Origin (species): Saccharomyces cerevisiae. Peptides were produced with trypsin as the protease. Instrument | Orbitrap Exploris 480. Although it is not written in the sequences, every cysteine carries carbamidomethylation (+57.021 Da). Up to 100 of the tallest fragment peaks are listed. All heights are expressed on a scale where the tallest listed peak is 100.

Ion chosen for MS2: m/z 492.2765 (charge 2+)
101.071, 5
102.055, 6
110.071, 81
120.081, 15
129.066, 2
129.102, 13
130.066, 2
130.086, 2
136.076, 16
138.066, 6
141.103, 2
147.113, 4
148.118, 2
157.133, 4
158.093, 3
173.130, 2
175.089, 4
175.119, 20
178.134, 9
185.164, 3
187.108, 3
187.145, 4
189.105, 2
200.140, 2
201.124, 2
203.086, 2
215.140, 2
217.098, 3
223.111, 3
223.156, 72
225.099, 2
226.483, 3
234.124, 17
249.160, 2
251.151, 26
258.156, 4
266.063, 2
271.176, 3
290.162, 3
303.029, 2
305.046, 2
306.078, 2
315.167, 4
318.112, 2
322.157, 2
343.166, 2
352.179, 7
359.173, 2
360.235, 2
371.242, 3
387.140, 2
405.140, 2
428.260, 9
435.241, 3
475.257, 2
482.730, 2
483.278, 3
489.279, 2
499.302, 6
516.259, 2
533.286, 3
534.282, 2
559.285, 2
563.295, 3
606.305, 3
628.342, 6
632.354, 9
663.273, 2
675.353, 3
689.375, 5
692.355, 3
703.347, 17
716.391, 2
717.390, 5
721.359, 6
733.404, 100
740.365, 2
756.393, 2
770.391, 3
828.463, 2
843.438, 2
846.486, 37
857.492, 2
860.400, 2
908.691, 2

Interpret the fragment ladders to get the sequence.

The precursor's neutral mass is 982.538 Da, given m/z 492.2765 and charge 2+.

Stepping through the y ions from the C-terminus, beginning from water plus a proton (19.018):
y1 175.119: +156.101 = R
y? 533.286: +358.167 = an unread stretch
y? 632.354: +99.068 = V
y? 733.404: +101.050 = T
y? 846.486: +113.082 = L/I
Gap between the last y ion and the whole peptide (MH+): 137.06 = H

That gives HLTV[358.167]R; these steps do not settle the rest. L stands for leucine or isoleucine, which have the same mass.

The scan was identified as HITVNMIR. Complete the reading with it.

NMI accounts for the 358.167 gap (calc. 358.167).
Total: 982.538 Da calculated, 982.538 Da from the precursor.

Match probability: 0.99
Fragment matches: 110.071: H immonium, 158.093: y1-NH3, 173.130: internal-TV-CO, 175.119: y1, 187.145: internal-IT-CO, 201.124: internal-TV, 215.140: internal-IT, 223.156: a2, 251.151: b2, 271.176: y2-NH3, 315.167: internal-TVN, 359.173: internal-NMI, 516.259: y4-NH3, 533.286: y4, 632.354: y5, 733.404: y6, 846.486: y7